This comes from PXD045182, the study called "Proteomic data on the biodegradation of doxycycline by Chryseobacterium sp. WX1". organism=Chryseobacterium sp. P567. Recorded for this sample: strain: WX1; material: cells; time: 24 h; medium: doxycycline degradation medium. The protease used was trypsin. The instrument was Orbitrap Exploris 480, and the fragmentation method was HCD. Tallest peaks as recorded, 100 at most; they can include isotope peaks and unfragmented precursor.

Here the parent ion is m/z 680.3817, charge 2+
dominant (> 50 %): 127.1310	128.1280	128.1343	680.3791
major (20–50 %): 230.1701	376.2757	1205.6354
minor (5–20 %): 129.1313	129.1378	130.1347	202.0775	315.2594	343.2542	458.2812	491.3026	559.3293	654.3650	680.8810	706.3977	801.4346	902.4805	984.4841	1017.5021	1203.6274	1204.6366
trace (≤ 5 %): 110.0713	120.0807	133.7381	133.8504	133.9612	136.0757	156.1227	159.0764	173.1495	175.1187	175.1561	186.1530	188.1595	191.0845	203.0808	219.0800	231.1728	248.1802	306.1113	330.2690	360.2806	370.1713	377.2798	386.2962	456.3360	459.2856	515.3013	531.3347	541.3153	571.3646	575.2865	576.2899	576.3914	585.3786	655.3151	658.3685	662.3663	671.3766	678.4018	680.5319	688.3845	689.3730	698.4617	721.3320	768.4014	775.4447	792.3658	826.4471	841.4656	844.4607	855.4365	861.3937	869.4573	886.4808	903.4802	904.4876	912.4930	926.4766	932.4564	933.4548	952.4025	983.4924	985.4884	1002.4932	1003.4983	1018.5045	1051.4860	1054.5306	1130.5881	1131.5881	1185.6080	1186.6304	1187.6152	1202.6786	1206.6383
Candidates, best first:
- [TMT6plex]-LDTFYDK[TMT6plex]	very high, 99%
Modified residues: a TMT 6/10/11-plex tag on the N-terminus and a TMT 6/10/11-plex tag on K7
Theoretical neutral mass: 1358.7488 Da
Mass error: +0.1 ppm
Bonds covered: 6 of 6
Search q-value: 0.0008
Residues the ladder does not order: none
Peak labels:
m/z 680.3791: precursor^2+
m/z 127.1310: reporter
m/z 128.1280: reporter
m/z 128.1343: reporter
m/z 230.1701: tag ion
m/z 376.2757: y1
m/z 680.8810: precursor^2+ 13C
m/z 458.2812: b2
m/z 984.4841: b6
m/z 902.4805: y5
m/z 343.2542: b1
m/z 129.1313: reporter
m/z 1017.5021: y6
m/z 129.1378: reporter
m/z 130.1347: reporter
m/z 654.3650: y3
m/z 315.2594: a1
m/z 706.3977: b4
m/z 559.3293: b3
m/z 801.4346: y4
m/z 491.3026: y2
m/z 869.4573: b5
m/z 671.3766: precursor-H2O^2+
m/z 136.0757: imm(Y)
m/z 678.4018: a4
m/z 120.0807: imm(F)
m/z 903.4802: y5 13C
m/z 531.3347: a3
m/z 985.4884: b6 13C
m/z 688.3845: b4-H2O
m/z 841.4656: a5
m/z 377.2798: y1 13C
m/z 459.2856: b2 13C
m/z 904.4876: y5 13C2
m/z 1018.5045: y6 13C
m/z 231.1728: tag ion 13C
m/z 541.3153: b3-H2O